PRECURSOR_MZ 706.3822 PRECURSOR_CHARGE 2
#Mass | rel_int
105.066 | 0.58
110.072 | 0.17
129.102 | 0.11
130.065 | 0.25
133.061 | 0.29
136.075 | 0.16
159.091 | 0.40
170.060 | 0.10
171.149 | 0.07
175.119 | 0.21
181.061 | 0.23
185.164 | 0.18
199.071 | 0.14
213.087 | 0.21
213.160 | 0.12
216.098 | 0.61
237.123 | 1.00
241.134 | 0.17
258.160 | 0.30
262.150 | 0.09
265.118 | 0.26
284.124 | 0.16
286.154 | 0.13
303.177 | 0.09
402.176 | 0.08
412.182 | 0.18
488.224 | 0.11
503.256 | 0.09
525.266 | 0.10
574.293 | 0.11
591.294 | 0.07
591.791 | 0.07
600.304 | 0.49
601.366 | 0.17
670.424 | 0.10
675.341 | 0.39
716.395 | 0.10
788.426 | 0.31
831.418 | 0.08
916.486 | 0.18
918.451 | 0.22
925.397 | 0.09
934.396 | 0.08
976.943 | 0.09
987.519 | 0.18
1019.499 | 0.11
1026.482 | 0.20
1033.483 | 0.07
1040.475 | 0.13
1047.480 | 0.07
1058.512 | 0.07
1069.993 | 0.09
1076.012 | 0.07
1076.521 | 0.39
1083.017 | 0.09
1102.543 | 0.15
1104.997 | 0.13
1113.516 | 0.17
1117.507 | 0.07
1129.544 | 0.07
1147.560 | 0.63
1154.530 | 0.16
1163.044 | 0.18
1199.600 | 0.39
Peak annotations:
175.119: y1+
185.164: a2+
213.160: b2+
284.124: PDA internal
286.154: y2-NH3+
303.177: y2+
412.182: PDAQ internal
503.256: y4+
525.266: PDAQL internal
574.293: y5+
591.294: y11-H2O++
591.791: y11-NH3++
600.304: y11++
675.341: y6+
788.426: y7+
916.486: y8+
987.519: y9+
1102.543: y10+
1199.600: y11+
Shortlist:
- VLPDAQLTAAEQR 0.99
Mass error: +2.2 ppm
Explained intensity: 29%
Protein match: Polyketide synthase Pks13 (pks13, I6X8D2)
Location: 1117-1129
Taxon: Mycobacterium tuberculosis

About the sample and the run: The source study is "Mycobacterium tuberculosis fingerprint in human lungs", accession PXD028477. The study's record names Homo sapiens and Mycobacterium tuberculosis H37Rv. Sample details: material: exhaled breath condensate; extract: total protein, trypsin digest. The digest was prepared with trypsin. The experiment used Q Exactive HF-X as its mass spectrometer.